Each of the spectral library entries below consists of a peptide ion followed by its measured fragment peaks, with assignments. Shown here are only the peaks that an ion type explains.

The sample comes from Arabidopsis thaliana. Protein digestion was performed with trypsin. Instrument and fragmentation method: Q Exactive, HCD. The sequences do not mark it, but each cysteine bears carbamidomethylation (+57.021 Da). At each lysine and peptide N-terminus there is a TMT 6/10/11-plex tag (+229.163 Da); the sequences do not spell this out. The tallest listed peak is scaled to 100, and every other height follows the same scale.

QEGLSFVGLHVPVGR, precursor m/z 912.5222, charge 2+
110.071/38 "imm. H"|175.118/34 "y1"|197.127/18 "int. VP"|230.170/90 "whole tag"|330.233/31 "a1"|358.231/49 "b1"|411.233/27 "y4-NH3"|428.262/100 "y4"|487.271/47 "b2"|527.326/20 "y5"
544.292/31 "b3"|629.379/19 "a4"|649.362/37 "b10 2+"|657.377/37 "b4"|664.390/19 "y6"|744.405/26 "b5"|834.488/30 "y8"|891.475/26 "b6"|903.504/21 "precursor-H2O 2+"|904.008/49 "precursor-NH3 2+"
904.512/65 "precursor-NH3 2+ isotope"|1047.561/38 "b8"|1080.624/16 "y10"|1160.646/53 "b9"|1167.670/30 "y11"|1297.717/40 "b10"|1337.765/31 "y13"|1396.772/24 "b11"|1466.807/31 "y14"
Conf.: 99%

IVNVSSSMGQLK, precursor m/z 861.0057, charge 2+
230.170/100 "whole tag"|315.258/42 "a1"|343.253/79 "b1"|376.275/47 "y1"|442.322/41 "b2"|489.359/28 "y2"|556.365/59 "b3"|627.440/16 "a4"|655.434/32 "b4"|674.440/29 "y4"
742.465/20 "b5"|805.482/14 "y5"|829.491/11 "b6"|852.002/14 "precursor-H2O 2+"|852.495/36 "precursor-NH3 2+"|892.509/22 "y6"|916.530/16 "b7"|979.540/23 "y7"|1066.573/62 "y8"|1104.585/10 "b9"
1165.644/19 "y9"|1232.647/23 "b10"|1279.685/36 "y10"|1345.739/10 "b11"|1378.758/36 "y11"
Conf.: 99%